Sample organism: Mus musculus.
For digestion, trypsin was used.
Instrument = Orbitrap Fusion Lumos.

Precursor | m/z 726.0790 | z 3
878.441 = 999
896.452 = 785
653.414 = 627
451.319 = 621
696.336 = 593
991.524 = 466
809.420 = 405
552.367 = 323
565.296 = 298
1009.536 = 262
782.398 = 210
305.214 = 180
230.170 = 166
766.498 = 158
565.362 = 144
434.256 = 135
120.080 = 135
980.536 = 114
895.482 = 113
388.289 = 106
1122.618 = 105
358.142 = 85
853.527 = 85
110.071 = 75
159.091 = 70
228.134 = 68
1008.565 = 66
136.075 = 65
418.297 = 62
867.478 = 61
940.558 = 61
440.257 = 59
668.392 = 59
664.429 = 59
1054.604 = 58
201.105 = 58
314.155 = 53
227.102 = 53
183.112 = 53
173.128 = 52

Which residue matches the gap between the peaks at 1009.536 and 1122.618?
The match is leucine or isoleucine (L/I): gap 113.082, residue mass 113.084.

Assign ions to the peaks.
ion	m/z
y1	451.319
y2	552.367
y3	653.414
y4	766.498
y5	853.527
y6	940.558
y7	1054.604
b1	434.256
b2	565.296
b3	696.336
b4	809.420
b5	896.452
b6	1009.536
b7	1122.618
b5-H2O	878.441
b6-H2O	991.524
int. IN	228.134
cleaved tag	305.214

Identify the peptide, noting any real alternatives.
[TMTpro]-EMMLSIINSSITTK[TMTpro], 99%

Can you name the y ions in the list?
y1, y2, y3, y4, y5, y6 and y7.